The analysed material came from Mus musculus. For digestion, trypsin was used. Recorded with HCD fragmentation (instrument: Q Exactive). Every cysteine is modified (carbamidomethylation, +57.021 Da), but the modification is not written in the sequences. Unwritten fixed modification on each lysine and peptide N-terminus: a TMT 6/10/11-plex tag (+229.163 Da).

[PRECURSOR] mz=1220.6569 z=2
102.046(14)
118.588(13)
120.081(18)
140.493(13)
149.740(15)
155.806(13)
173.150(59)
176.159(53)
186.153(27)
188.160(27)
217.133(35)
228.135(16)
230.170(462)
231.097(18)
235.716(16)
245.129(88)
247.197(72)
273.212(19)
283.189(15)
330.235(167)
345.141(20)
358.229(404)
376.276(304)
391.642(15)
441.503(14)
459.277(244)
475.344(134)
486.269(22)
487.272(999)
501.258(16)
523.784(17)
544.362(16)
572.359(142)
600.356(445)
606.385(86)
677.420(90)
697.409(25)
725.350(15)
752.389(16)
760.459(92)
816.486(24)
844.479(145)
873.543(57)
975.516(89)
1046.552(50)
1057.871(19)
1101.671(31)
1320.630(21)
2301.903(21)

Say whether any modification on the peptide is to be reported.
Yes. Modification(s): oxidation on M13.

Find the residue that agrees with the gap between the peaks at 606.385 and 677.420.
The match is alanine (A): gap 71.035, residue mass 71.037.

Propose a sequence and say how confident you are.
{"QELPFMATENIIM[+15.9949]AMVK": "high, 99%"}

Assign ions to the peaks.
120.08 [immonium F], 217.13 [int(PF-CO)], 228.14 [int(NI)], 230.17 [whole tag], 231.10 [int(TE)], 245.13 [int(PF)], 330.24 [a1], 345.14 [int(TEN)], 358.23 [b1], 376.28 [y1], 459.28 [a2], 475.34 [y2], 487.27 [b2], 572.36 [a3], 600.36 [b3], 606.39 [y3], 677.42 [y4], 697.41 [b4], 760.46 [y5-CH4SO], 816.49 [a5], 844.48 [b5], 873.54 [y6-CH4SO], 975.52 [b6], 1046.55 [b7]

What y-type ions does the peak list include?
y1, y2, y3 and y4.